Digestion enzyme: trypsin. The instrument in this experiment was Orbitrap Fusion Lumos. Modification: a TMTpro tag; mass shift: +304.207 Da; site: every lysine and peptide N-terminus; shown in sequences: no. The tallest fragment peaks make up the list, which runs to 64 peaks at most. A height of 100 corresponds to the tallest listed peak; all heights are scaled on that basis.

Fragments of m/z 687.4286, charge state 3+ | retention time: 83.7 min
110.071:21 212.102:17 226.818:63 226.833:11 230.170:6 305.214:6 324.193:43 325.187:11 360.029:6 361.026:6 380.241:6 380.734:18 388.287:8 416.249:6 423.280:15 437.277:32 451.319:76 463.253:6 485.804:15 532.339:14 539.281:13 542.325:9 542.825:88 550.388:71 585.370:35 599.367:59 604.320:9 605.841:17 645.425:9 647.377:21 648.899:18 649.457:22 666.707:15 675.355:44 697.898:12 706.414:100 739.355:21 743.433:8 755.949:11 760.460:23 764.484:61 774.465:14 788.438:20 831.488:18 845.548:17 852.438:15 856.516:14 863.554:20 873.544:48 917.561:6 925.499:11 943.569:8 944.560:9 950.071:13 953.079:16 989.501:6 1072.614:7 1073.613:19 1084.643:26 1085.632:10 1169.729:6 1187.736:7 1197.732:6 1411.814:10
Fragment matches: int PN = 212.10, intact tag = 305.21, b(3)++ = 324.19, int IPN = 325.19, b(4)++ = 380.73, b(5)++ = 437.28, y(1) = 451.32, b(6)++ = 485.80, int PNLVN[Deamidated] = 539.28, b(7)++ = 542.83, y(2) = 550.39, b(8)++ = 599.37, b(3) = 647.38, b(9)++ = 648.90, y(3) = 649.46, b(10)-NH3++ = 697.90, b(10)++ = 706.41, b(4)-NH3 = 743.43, b(11)++ = 755.95, b(4) = 760.46, y(4) = 764.48, a(5) = 845.55, b(5)-NH3 = 856.52, y(5) = 863.55, b(5) = 873.54, b(7) = 1084.64, a(8) = 1169.73, y(8) = 1187.74, b(8) = 1197.73, b(10) = 1411.81
Peptide matches:
- RADLIPNLVN[Deamidated]VVK (0.99)
PTMs: deamidation on N10
Molecular formula: C81[13C]14H164N20[15N]4O25
Theoretical neutral mass: 2059.2651 Da
Error: -0.5 ppm
Intensity explained: 64%
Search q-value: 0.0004
Protein's organism: Bdellovibrio bacteriovorus
Order taken from the database: R1-D3